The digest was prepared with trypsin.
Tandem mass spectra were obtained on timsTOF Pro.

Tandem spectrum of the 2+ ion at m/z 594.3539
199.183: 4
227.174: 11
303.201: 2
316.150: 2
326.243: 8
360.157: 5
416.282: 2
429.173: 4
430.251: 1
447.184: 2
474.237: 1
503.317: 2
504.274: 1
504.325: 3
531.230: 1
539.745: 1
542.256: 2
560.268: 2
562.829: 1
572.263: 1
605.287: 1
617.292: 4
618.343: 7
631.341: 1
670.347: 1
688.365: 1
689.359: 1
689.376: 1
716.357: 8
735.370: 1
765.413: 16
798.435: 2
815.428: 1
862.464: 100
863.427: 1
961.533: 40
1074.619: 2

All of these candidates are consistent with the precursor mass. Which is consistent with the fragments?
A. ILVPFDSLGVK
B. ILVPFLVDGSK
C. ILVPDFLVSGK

A; ILVPFDSLGVK.

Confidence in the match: 99%
Peak annotations:
199.18: a2
227.17: b2
303.20: y3
316.15: DSL internal
326.24: b3
360.16: PFD internal
416.28: y4
447.18: PFDS internal
503.32: y5
560.27: PFDSL internal
617.29: PFDSLG internal
618.34: y6
765.41: y7
862.46: y8
961.53: y9
1074.62: y10